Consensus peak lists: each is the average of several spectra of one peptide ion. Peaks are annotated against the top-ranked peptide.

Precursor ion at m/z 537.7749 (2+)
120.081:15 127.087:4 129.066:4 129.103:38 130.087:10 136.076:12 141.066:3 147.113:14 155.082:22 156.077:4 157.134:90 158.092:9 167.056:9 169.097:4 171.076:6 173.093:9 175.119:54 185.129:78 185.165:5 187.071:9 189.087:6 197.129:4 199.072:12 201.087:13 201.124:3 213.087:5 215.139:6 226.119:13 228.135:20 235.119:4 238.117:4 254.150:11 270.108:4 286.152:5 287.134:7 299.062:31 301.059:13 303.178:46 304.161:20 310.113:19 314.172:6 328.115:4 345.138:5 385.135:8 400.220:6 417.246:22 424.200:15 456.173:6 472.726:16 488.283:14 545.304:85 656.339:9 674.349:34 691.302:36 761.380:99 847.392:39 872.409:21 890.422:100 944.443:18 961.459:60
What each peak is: y1 at 175.119, y2 at 304.161, y3 at 417.246, y4 at 488.283, y5 at 545.304, y6 at 674.349, y7 at 761.380, y8 at 890.422, y9 at 961.459, b2 at 185.129, b3 at 314.172, y1-NH3 at 158.092, y2-H2O at 286.152, y2-NH3 at 287.134, y3-NH3 at 400.220, y6-H2O at 656.339, y8-H2O at 872.409, a2 at 157.134, GA internal at 129.066, AE-CO internal at 173.093, EG internal at 187.071, AE internal at 201.087, SEGA internal at 345.138
Proposed peptide: LAESEGAIER
ID confidence: 99%
Other contenders: none close
Modifications: none | Share of listed intensity explained: 61% | Backbone bonds with an ion: 9 of 9 | Protein match: Transaldolase B (talB, P0A870) | Species: Escherichia coli | Residues the ladder does not order: none

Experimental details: This sample is of Escherichia coli origin. Fragmentation by HCD.